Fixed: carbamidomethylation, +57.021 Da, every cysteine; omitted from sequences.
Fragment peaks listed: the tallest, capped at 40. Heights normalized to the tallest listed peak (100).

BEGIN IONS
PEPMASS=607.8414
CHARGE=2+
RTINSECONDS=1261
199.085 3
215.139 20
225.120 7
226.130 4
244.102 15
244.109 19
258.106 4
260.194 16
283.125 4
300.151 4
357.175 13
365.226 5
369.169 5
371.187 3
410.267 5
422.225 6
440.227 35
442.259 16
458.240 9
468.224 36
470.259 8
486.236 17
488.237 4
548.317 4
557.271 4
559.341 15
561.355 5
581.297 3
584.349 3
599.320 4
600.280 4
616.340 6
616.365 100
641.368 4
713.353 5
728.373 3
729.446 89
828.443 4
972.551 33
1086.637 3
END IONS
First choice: ELGWIGAEVIK
Estimated probability: 0.99
Bonds covered: 6 of 10
Neutral mass: 1213.668 Da
Annotation: 215.139 a2, 225.120 b2-H2O, 244.109 internal GW, 258.106 internal GAE, 260.194 y2, 300.151 b3, 357.175 internal GAEV, 365.226 y7++, 371.187 internal IGAE, 458.240 a4, 468.224 b4-H2O, 486.236 b4, 559.341 y5, 581.297 b5-H2O, 599.320 b5, 616.365 y6, 729.446 y7, 972.551 y9

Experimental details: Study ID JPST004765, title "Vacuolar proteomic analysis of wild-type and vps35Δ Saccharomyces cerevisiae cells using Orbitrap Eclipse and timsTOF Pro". Sample from Saccharomyces cerevisiae. Vacuoles isolated from stationary-phase yeast cells; label-free LC-MS/MS acquired on Orbitrap Eclipse and timsTOF Pro for cross-validation. Sample details: strain: BY4741; material: isolated vacuoles; genotype: wild type; time: stationary phase. Digestion protease: trypsin.